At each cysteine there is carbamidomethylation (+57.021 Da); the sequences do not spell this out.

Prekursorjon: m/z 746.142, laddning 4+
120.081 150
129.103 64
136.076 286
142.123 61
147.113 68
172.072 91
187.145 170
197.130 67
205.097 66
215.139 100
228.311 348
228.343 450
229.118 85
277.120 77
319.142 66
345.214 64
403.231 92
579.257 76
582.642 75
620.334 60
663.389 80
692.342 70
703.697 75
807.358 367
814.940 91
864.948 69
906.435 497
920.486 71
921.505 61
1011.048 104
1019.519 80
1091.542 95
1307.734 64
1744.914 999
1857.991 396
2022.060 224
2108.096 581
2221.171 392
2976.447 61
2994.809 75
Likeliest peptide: LTNGFEVISYIGGEGHNLQEHSVVLIR
Confidence: 90%
Formula: C133H209N37O41; Calculated mass: 2980.5407 Da; Share of listed intensity explained: 53%; Cleavages seen: 6 of 26; From protein: Small ribosomal subunit protein uS12 (rpsL, A0AAX2J2S5); Position in protein: 57-83; Precursor neutral mass: 2980.539 Da; Order taken from the database: L1-T2, N3-V7, S9-Y10, G12-H16, N17-R27
Peak identities: 1307.734 y11, 1744.914 y16, 1857.991 y17 +I, 2108.096 y19 +SY, 2221.171 y20 +I, 215.139 b2 +LT, 920.486 y17-18^2, 197.130 b2-18, 187.145 a2, 172.072 int. NG, 205.097 int. GF, 229.118 int. EV, 277.120 int. FE, 319.142 int. NGF, 120.081 immonium F, 136.076 immonium Y

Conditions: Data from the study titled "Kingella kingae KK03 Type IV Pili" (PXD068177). organism=Kingella kingae PYKK081. Conditions of this sample: strain: KK03; genotype: wild type; material: purified type IV pili; medium: chocolate agar. The peptides come from proteins digested with trypsin. MS used: Orbitrap Exploris 480.